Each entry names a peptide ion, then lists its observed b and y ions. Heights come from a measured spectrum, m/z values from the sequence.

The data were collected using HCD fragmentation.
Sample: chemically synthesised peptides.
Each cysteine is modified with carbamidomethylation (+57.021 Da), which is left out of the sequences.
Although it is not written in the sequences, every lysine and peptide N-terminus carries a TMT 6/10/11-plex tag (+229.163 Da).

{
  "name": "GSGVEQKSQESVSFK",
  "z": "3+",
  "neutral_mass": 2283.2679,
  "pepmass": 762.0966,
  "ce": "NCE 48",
  "data": {"287.192": [51, "b1"],"374.224": [45, "b2"],"376.276": [92, "y1"],"431.245": [100, "b3"],"523.344": [38, "y2"],"530.314": [70, "b4"],"572.840": [13, "b7++"],"610.376": [49, "y3"],"616.356": [9, "b8++"],"659.356": [78, "b5"],"680.385": [13, "b9++"],"709.445": [12, "y4"],"744.907": [13, "b10++"],"787.415": [40, "b6"],"788.423": [18, "b11++"],"796.477": [15, "y5"],"925.519": [8, "y6"]}
}

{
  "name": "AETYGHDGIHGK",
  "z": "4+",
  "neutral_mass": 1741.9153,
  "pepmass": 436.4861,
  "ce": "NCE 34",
  "data": {"285.682": [40, "y3++"],"301.207": [14, "b1"],"331.521": [18, "y7+++"],"350.528": [10, "y8+++"],"370.734": [10, "y5++"],"376.276": [11, "y1"],"404.882": [3, "y9+++"],"428.248": [21, "y6++"],"430.250": [48, "b2"],"433.297": [100, "y2"],"437.549": [1, "b10+++"],"444.724": [6, "b6++"],"496.777": [19, "y7++"],"502.238": [22, "b7++"],"525.288": [35, "y8++"],"530.748": [46, "b8++"],"570.356": [30, "y3"],"587.291": [6, "b9++"],"606.820": [6, "y9++"],"657.344": [2, "y10++"],"683.440": [2, "y4"],"694.361": [7, "b4"],"740.462": [7, "y5"],"751.382": [19, "b5"],"855.489": [4, "y6"]}
}

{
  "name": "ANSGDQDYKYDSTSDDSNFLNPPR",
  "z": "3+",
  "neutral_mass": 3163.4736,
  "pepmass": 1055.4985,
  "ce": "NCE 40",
  "data": {"175.119": [53, "y1"],"272.172": [12, "y2"],"301.207": [53, "b1"],"369.224": [85, "y3"],"415.250": [33, "b2"],"483.267": [24, "y4"],"502.282": [16, "b3"],"559.304": [13, "b4"],"596.352": [10, "y5"],"674.331": [85, "b5"],"719.372": [28, "b9++"],"743.420": [13, "y6"],"800.904": [10, "b10++"],"802.389": [13, "b6"],"857.463": [11, "y7"],"858.417": [60, "b11++"],"917.416": [87, "b7"],"944.495": [100, "y8"],"1053.487": [10, "b15++"],"1059.522": [57, "y9"],"1080.479": [13, "b8"],"1111.000": [8, "b16++"],"1124.540": [17, "y17++"],"1174.549": [9, "y10"],"1211.538": [20, "b18++"],"1261.581": [16, "y11"],"1362.628": [10, "y12"],"1449.661": [32, "y13"],"1564.687": [9, "y14"],"1727.751": [8, "y15"]}
}

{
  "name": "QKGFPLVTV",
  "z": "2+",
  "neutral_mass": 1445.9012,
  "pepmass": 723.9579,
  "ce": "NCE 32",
  "data": {"219.134": [9, "y2"],"318.202": [1, "y3"],"358.229": [3, "b1"],"460.292": [37, "b4++"],"508.818": [11, "b5++"],"528.339": [5, "y5"],"565.360": [100, "b6++"],"614.895": [100, "b7++"],"665.418": [37, "b8++"],"772.508": [3, "b3"],"919.577": [10, "b4"],"1089.687": [1, "y8"],"1129.713": [4, "b6"],"1228.782": [3, "b7"]}
}

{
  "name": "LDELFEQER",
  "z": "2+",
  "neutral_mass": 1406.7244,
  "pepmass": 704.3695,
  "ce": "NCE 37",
  "data": {"175.119": [99, "y1"],"304.162": [11, "y2"],"343.254": [30, "b1"],"432.220": [48, "y3"],"458.281": [87, "b2"],"561.263": [9, "y4"],"587.324": [72, "b3"],"700.408": [100, "b4"],"708.331": [17, "y5"],"821.415": [35, "y6"],"847.476": [62, "b5"],"950.458": [77, "y7"],"976.519": [59, "b6"],"1065.485": [44, "y8"],"1104.578": [18, "b7"],"1233.620": [30, "b8"]}
}

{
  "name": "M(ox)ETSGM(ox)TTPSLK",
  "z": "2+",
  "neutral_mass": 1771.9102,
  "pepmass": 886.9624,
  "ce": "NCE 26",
  "data": {"376.276": [56, "y1"],"377.206": [11, "b1"],"489.360": [11, "y2"],"506.248": [22, "b2"],"607.296": [11, "b3"],"673.445": [100, "y4"],"774.492": [33, "y5"],"875.540": [11, "y6"],"1100.480": [33, "b8"],"1166.629": [11, "y9"],"1267.677": [11, "y10"],"1397.649": [11, "b11"]}
}

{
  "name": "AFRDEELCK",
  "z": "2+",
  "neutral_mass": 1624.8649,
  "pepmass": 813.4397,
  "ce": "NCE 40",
  "data": {"301.207": [100, "b1"],"376.276": [97, "y1"],"448.276": [48, "b2"],"489.248": [7, "b6++"],"536.306": [58, "y2"],"604.377": [37, "b3"],"649.390": [31, "y3"],"719.404": [65, "b4"],"778.433": [26, "y4"],"848.446": [31, "b5"],"907.476": [38, "y5"],"977.489": [39, "b6"],"1022.503": [20, "y6"],"1090.573": [10, "b7"]}
}

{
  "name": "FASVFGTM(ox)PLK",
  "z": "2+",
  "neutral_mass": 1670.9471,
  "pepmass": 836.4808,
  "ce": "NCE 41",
  "data": {"376.276": [72, "y1"],"377.239": [61, "b1"],"448.276": [52, "b2"],"489.360": [8, "y2"],"535.308": [100, "b3"],"586.413": [88, "y3"],"634.376": [57, "b4"],"733.448": [1, "y4"],"781.445": [27, "b5"],"838.466": [26, "b6"],"891.517": [1, "y6"],"939.514": [26, "b7"],"1086.549": [1, "b8"]}
}

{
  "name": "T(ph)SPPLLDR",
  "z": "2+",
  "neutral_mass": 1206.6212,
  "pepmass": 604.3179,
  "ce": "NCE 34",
  "data": {"175.119": [100, "y1"],"290.146": [6, "y2"],"355.713": [11, "y6++"],"403.230": [4, "y3"],"411.184": [34, "b1"],"498.216": [16, "b2"],"516.314": [2, "y4"],"613.367": [10, "y5"],"710.420": [44, "y6"],"797.452": [36, "y7"],"805.406": [9, "b5"],"918.490": [4, "b6"],"1033.517": [7, "b7"]}
}

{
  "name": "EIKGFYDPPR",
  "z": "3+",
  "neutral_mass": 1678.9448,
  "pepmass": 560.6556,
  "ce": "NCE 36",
  "data": {"175.119": [26, "y1"],"272.172": [7, "y2"],"359.213": [6, "b1"],"369.224": [75, "y3"],"415.281": [3, "b3++"],"443.792": [3, "b4++"],"472.297": [3, "b2"],"517.326": [8, "b5++"],"598.858": [7, "b6++"],"656.371": [100, "b7++"],"704.897": [4, "b8++"]}
}

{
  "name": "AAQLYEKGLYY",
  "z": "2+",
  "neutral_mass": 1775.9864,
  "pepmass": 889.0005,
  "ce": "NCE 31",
  "data": {"301.207": [35, "b1"],"345.145": [3, "y2"],"372.244": [27, "b2"],"500.303": [46, "b3"],"613.387": [35, "b4"],"631.879": [36, "b7++"],"660.390": [51, "b8++"],"716.932": [100, "b9++"],"776.450": [25, "b5"],"798.464": [77, "b10++"],"872.508": [30, "y5"],"905.493": [29, "b6"],"1001.551": [18, "y6"],"1164.614": [27, "y7"],"1262.751": [1, "b7"],"1277.698": [19, "y8"],"1319.772": [1, "b8"],"1405.756": [10, "y9"],"1476.794": [14, "y10"]}
}